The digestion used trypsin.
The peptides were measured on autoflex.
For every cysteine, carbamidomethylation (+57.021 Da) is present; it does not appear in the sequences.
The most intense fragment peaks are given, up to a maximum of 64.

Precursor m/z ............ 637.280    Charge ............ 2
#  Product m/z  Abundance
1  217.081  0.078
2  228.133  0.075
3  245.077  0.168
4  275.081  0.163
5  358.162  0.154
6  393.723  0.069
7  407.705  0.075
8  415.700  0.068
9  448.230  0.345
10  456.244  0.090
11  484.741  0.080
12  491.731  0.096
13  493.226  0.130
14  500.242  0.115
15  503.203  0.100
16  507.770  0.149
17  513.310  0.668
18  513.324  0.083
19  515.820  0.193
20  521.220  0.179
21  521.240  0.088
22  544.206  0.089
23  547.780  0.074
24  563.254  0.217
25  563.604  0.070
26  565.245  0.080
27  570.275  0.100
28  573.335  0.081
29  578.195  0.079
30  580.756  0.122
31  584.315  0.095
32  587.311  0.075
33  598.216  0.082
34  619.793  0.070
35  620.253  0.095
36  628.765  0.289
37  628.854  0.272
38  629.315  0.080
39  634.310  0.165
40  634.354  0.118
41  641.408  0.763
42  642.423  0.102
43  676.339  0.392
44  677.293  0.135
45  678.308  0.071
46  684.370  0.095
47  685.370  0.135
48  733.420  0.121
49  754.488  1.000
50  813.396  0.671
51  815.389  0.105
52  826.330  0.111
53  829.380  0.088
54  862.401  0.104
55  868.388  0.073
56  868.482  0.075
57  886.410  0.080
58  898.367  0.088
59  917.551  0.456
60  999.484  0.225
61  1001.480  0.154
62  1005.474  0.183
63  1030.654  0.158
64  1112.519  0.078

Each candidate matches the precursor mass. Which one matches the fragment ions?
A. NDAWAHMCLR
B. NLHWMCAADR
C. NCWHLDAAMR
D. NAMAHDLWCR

C, i.e. NCWHLDAAMR.

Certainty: almost certain
What each peak is: 448.23 is y4+, 563.25 is y5+, 676.34 is y6+, 813.40 is y7+, 999.48 is y8+, 500.24 is y8++, 275.08 is b2+, 598.22 is b4+, 826.33 is b6+, 491.73 is y8-NH3++, 628.77 is p-NH3++